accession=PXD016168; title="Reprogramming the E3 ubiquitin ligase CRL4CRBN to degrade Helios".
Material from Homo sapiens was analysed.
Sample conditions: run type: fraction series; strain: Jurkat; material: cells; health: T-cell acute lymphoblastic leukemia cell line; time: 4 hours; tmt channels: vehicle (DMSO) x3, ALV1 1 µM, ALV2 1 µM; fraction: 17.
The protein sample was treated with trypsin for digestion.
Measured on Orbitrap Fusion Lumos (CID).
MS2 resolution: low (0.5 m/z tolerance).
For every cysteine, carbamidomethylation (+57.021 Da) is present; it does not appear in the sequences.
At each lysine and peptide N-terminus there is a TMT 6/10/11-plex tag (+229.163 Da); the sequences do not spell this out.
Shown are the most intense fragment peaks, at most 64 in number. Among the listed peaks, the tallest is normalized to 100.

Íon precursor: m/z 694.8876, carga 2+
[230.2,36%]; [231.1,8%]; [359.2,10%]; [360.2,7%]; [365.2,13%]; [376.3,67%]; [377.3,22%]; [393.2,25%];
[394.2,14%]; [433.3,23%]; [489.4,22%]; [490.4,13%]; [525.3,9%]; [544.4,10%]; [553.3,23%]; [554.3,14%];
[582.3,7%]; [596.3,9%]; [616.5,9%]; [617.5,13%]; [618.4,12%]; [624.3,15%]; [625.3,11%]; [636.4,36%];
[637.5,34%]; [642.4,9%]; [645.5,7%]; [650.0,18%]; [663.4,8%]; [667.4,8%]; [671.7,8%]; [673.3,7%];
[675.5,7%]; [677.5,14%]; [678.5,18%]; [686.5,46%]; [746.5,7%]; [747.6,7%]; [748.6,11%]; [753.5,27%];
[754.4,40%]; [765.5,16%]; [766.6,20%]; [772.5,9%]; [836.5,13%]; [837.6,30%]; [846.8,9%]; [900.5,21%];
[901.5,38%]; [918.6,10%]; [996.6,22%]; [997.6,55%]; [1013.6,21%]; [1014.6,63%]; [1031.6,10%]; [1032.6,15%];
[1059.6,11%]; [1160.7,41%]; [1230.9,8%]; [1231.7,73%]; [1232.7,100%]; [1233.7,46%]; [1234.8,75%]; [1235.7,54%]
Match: YCAEFIK
P(correct): 99%
Modifications: only the fixed ones
Formula: C59[13C]8H103N11[15N]2O16S
Monoisotopic mass: 1387.7576 Da
Backbone bonds with an ion: 6 of 6
Protein match: Ubiquitin-like-conjugating enzyme ATG10 (ATG10, Q9H0Y0)
Taxon: Homo sapiens
Residues the ladder does not order: none
Interpreted peaks: 359.2 is y1-17, 365.2 is a1, 376.3 is y1, 377.3 is y1 M+1, 393.2 is b1, 489.4 is y2, 525.3 is a2, 553.3 is b2, 596.3 is a3, 624.3 is b3, 636.4 is y3, 753.5 is b4, 765.5 is y4, 836.5 is y5, 900.5 is b5, 996.6 is y6, 1013.6 is b6